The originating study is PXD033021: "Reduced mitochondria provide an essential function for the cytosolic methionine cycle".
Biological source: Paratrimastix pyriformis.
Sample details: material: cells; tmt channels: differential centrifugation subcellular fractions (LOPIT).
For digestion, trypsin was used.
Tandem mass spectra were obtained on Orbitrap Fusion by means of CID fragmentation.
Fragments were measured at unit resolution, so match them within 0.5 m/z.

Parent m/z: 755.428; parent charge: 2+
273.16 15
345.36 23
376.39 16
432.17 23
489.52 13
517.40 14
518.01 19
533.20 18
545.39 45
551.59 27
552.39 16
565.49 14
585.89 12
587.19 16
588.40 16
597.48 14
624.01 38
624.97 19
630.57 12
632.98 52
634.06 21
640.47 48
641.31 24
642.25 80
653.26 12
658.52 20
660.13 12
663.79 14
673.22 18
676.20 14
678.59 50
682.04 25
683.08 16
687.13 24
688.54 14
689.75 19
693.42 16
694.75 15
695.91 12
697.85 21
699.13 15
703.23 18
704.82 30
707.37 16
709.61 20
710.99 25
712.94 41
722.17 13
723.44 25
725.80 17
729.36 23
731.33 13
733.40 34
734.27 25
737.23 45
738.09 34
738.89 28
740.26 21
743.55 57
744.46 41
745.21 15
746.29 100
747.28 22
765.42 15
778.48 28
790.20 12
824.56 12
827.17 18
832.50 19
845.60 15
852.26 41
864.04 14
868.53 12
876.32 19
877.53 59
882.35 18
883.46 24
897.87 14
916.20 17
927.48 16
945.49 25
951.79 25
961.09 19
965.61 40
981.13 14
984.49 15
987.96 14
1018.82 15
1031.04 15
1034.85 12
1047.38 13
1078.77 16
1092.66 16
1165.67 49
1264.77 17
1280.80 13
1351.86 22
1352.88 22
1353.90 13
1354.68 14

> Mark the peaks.
746.29 = precursor-H2O++ | 678.59 = y6 | 1165.67 = y11 | 640.47 = b4-H2O | 545.39 = b3 | 852.26 = y8 | 965.61 = y9 | 945.49 = b7 | 641.31 = b4-H2O iso1 | 345.36 = b1 | 432.17 = b2 | 658.52 = b4 | 832.50 = b6 | 1264.77 = b10 | 1092.66 = b8 | 1078.77 = y10 | 927.48 = b7-H2O | 765.42 = y7 | 565.49 = y5 | 517.40 = a3

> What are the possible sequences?
[+229.1629]-DSILSSLFTAAR
P(correct): 0.99

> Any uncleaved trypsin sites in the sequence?
None present.

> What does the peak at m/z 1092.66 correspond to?
m/z 1092.66 is labelled b8, which refers to the first 8 residues (DSILSSLF), charge 1+.

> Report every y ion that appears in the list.
y5, y6, y7, y8, y9, y10 and y11.